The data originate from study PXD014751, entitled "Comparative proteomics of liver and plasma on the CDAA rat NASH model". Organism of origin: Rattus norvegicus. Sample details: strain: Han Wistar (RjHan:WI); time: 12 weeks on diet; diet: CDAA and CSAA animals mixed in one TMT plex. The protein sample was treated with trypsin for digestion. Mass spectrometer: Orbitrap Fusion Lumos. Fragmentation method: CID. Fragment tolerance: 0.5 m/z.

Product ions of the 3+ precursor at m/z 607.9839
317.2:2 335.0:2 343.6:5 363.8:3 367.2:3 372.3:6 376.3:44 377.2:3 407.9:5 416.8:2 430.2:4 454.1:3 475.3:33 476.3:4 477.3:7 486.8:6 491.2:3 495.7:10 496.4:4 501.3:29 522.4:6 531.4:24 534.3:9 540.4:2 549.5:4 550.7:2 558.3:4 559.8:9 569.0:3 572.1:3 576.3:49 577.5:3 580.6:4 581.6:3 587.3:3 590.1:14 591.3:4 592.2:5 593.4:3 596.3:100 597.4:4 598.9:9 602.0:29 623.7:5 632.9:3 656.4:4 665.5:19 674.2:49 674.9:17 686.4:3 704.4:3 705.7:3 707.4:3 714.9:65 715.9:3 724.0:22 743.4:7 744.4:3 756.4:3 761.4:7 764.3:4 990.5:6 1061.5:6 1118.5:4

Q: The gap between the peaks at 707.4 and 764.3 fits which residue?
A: The residue matching the gap of 56.9 is glycine (G), residue mass 57.0.

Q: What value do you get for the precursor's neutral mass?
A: The neutral mass is 1820.930 Da, from (m/z − 1.00728) × 3.

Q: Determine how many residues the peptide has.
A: The peptide is 13 residues long.

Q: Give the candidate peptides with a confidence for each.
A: [TMT6plex]-SM[Oxidation]QDGPEAGQTVK[TMT6plex] - almost certain, 99%

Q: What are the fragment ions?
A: 317.2 b1 | 376.3 y1 | 377.2 y1 iso1 | 416.8 y6++ | 475.3 y2 | 476.3 y2 iso1 | 495.7 b7++ | 531.4 b8++ | 559.8 b9++ | 576.3 y3 | 592.2 b3 | 602.0 parent-H2O+++ | 623.7 b10++ | 665.5 b11-H2O++ | 674.2 b11++ | 686.4 y4-H2O | 704.4 y4 | 707.4 b4 | 714.9 b12-H2O++ | 724.0 b12++ | 743.4 y5-H2O | 761.4 y5 | 764.3 b5 | 990.5 b7 | 1061.5 b8 | 1118.5 b9

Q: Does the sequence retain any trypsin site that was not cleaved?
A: Missed cleavages: none.

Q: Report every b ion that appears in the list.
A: b1, b3, b4, b5, b7, b8, b9, b10, b11 and b12.